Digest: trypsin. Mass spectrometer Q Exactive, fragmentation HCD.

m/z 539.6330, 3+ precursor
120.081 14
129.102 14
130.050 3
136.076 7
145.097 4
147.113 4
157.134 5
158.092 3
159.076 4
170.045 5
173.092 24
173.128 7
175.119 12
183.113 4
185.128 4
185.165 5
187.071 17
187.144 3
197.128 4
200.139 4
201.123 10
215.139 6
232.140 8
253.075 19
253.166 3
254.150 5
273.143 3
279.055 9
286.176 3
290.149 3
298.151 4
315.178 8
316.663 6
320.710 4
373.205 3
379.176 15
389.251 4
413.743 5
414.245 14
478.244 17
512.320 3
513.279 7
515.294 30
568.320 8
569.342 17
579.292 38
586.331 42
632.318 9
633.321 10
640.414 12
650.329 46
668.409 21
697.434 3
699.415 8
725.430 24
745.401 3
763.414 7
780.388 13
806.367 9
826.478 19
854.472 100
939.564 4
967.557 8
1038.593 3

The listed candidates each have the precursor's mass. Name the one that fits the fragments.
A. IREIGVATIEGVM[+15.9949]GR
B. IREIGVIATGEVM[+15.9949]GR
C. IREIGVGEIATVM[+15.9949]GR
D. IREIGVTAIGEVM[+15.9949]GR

C, that is, IREIGVGEIATVM[+15.9949]GR. The number of matched b and y ions is 7 for A, 7 for B, 15 for C and 7 for D.

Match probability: 99%
Assignments: y1 = 175.12; y2 = 232.14; y3 = 379.18; y4 = 478.24; y5 = 579.29; y5^2 = 290.15; y6 = 650.33; y7 = 763.41; b4 = 512.32; b5 = 569.34; b6 = 668.41; b7 = 725.43; b8 = 854.47; b9 = 967.56; b10 = 1038.59; y1-17 = 158.09; y3-64 = 315.18; y4-64 = 414.25; y5-64 = 515.29; y6-64 = 586.33; y6-18 = 632.32; y6-18^2 = 316.66; y7-64 = 699.42; y7-18 = 745.40; y7-18^2 = 373.21; b2-17 = 253.17; a6 = 640.41; a7 = 697.43; a8 = 826.48; a9 = 939.56; int(AT-28) = 145.10; int(IA-28) = 157.13; int(GE-28) = 159.08; int(AT) = 173.09; int(TV-28) = 173.13; int(TV-18) = 183.11; int(IA) = 185.13; int(GE) = 187.07; int(TV) = 201.12; int(IAT) = 286.18